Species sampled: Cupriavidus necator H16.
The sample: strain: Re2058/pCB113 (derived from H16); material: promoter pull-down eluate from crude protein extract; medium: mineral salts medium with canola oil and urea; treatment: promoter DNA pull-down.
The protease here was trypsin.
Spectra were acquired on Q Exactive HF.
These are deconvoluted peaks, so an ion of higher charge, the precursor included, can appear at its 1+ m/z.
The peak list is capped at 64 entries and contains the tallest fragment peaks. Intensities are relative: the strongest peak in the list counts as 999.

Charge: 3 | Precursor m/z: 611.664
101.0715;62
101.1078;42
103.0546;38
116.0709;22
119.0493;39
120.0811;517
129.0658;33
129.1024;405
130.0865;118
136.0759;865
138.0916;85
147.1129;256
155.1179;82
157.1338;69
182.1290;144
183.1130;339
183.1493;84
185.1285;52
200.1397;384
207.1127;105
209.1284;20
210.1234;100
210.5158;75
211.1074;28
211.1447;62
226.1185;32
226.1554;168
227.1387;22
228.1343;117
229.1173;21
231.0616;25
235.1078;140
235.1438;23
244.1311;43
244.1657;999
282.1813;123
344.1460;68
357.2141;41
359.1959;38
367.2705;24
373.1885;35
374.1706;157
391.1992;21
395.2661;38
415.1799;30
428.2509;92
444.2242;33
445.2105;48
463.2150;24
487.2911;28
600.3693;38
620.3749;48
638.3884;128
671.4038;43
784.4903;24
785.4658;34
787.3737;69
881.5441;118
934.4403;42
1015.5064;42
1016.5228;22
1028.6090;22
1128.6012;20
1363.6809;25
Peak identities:
y1	147.1129
y2	244.1657
y3	359.1959
y4	487.2911
y5	600.3693
y6	671.4038
y7	784.4903
y8	881.5441
y9	1028.6090
b2	228.1343
b3	391.1992
y1-H2O	129.1024
y1-NH3	130.0865
y2-H2O	226.1554
y2-NH3	227.1387
y4-H2O^2+	235.1438
b2-H2O	210.1234
b2-NH3	211.1074
b3-H2O	373.1885
b3-NH3	374.1706
b4-H2O	444.2242
b4-NH3	445.2105
b7-H2O	787.3737
b8-H2O	934.4403
a1	101.0715
a2	200.1397
internal AL-CO	157.1338
internal PL-CO	183.1493
internal AL	185.1285
internal YA-CO	207.1127
internal PL	211.1447
internal LD	229.1173
internal DD	231.0616
internal YA	235.1078
internal KD	244.1311
internal PLA	282.1813
internal LDD	344.1460
internal IKD	357.2141
internal PLAI	395.2661
internal ALDD	415.1799
internal AIKD	428.2509
internal YALD	463.2150
internal PLAIKD	638.3884
immonium K	101.1078
immonium F	120.0811
immonium Y	136.0759
Proposed peptide: QVYALDDFPLAIKDPK [99%]
PTMs: none
Calculated monoisotopic mass: 1831.9720 Da
Matched intensity: 84%
Protein match: Nitrous-oxide reductase (nosZ, Q59105)
Measured neutral mass: 1831.970 Da
Order not fixed by the main ion series: Q1-V2, A4-D7